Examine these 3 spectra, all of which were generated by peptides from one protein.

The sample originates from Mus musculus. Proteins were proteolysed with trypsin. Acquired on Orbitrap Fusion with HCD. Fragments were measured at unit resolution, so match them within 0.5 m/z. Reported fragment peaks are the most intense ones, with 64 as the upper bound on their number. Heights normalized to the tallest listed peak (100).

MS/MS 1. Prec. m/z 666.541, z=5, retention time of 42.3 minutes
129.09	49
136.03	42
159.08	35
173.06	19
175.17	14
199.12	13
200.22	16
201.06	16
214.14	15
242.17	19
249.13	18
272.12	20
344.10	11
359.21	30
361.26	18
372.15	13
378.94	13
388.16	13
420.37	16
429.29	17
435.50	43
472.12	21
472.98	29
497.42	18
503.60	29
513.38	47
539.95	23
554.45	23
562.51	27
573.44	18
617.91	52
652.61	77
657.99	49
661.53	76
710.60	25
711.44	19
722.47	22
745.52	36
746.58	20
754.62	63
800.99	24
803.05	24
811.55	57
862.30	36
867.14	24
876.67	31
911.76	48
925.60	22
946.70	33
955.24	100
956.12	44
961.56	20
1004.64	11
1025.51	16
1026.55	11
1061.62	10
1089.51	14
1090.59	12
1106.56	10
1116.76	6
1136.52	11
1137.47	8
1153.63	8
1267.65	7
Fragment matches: {"y17^2": 955.24, "b11^2": 661.53, "b13^2 or y13^2": 754.62, "y14^2": 811.55, "b10^2": 617.91, "y1-H2O": 129.09, "y16^2 or b16^2": 911.76, "y9^2": 513.38, "immonium Y": 136.03, "y15-H2O^2": 867.14, "b8-H2O": 925.60, "y4": 472.12, "b3^2": 173.06, "y9": 1025.51, "b9-NH3": 1089.51, "b6^2": 372.15, "b2-NH3": 199.12, "b9-NH3 13C": 1090.59, "y10-NH3": 1136.52, "y18^2": 1004.64, "y9 13C": 1026.55, "b9": 1106.56, "y10": 1153.63, "y10-NH3 13C": 1137.47}
Interpretation: KSERLELSYQSVSAENLQLQHSLESSTHK
Confidence: 99%

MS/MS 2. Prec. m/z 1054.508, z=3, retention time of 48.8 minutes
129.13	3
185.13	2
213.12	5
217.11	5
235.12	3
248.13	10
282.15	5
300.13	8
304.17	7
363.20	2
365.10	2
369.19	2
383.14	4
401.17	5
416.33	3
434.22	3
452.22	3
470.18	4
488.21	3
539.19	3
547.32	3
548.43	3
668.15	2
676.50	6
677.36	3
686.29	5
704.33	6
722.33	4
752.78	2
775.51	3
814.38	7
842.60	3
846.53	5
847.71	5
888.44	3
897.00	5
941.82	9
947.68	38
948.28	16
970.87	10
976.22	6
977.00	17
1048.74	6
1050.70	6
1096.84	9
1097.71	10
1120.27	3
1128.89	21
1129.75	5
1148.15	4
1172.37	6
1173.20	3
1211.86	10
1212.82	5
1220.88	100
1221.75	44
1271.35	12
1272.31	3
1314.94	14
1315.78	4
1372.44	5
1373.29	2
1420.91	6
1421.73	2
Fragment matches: {"y23^2": 1220.88, "y27^3": 947.68, "y21^2": 1128.89, "y25^2": 1314.94, "y24^2": 1271.35, "y23-H2O^2": 1211.86, "y2": 248.13, "y28-H2O^3": 970.87, "y10": 1096.84, "b3-H2O": 304.17, "y22^2": 1172.37, "y6": 676.50, "b7-H2O": 704.33, "y27^2": 1420.91, "b2-H2O": 217.11, "y8": 846.53, "y26^2": 1372.44, "b7": 722.33, "y1-H2O": 129.13, "y6 13C": 677.36, "y15^2": 842.60, "y7": 775.51, "y4-H2O": 416.33, "b9-H2O": 888.44, "y4": 434.22, "b2": 235.12, "y5": 547.32, "y3": 363.20}
Interpretation: FSSPDSTPSPTSSLSSEDKQHLAVELADTK
Confidence: 99%

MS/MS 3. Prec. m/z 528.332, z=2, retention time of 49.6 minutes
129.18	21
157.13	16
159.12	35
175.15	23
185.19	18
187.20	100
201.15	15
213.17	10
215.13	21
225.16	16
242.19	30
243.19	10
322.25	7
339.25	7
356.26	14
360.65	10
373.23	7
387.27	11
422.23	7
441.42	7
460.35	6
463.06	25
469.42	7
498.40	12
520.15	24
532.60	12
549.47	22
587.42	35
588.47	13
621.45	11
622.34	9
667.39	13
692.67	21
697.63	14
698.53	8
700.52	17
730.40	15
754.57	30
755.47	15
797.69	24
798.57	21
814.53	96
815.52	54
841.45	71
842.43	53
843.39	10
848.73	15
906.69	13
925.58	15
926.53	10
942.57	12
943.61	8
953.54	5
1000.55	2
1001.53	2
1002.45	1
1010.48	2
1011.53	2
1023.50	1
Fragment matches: {"y7": 814.53, "y7 13C": 815.52, "y5": 587.42, "b2": 242.19, "y1": 175.15, "y6": 700.52, "y1-H2O": 157.13, "b2-NH3": 225.16, "y8-NH3": 925.58, "b3": 356.26, "y5 13C": 588.47, "y8": 942.57, "y3": 387.27, "y8-NH3 13C": 926.53, "y8 13C": 943.61, "b4": 469.42, "b3-NH3": 339.25}
Interpretation: IQNLSILVR
Confidence: 99%

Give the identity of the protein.
Protein Daple (Ccdc88c, Q6VGS5).